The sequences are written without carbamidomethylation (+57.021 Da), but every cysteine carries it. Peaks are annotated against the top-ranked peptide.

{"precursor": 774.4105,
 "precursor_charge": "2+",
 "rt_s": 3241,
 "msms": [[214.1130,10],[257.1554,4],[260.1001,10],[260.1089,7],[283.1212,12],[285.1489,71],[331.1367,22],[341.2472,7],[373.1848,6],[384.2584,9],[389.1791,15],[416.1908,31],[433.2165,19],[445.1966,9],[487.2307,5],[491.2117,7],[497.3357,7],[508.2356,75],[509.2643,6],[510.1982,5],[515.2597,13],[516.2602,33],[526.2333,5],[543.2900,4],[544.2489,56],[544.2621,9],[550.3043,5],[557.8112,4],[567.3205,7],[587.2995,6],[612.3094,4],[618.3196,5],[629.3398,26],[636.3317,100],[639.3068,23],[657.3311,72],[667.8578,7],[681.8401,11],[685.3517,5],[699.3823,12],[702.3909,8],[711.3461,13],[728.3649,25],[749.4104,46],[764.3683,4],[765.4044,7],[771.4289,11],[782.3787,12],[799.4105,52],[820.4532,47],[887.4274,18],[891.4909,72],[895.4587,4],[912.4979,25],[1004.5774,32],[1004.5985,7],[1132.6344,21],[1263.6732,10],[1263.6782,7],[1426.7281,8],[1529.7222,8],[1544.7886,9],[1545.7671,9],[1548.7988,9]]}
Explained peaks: y4 508.2356; y5 636.3317; y6 749.4104; y7 820.4532; y8 891.4909; y9 1004.5774; y10 1132.6344; y11 1263.6782; y12(2+) 667.8578; b4 416.1908; b5 544.2489; b6 657.3311; b7 728.3649; b8 799.4105; b9 912.4979; y4-17 491.2117; y5-18 618.3196; y10-18(2+) 557.8112; b7-17 711.3461; b8-17 782.3787; b9-17 895.4587; a5 516.2602; a6 629.3398; parent-18(2+) 765.4044; int(AALK) 384.2584; int(PQY) 389.1791
Call: NVAMQIAALKPQYT
How sure: near certain
PTMs: none; Elemental formula: C69H114N18O20S; Precursor error: -7.3 ppm; Bond coverage: 9 of 13; Residues the ladder does not order: N1-V2, P11-T14

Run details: Digestion enzyme: trypsin.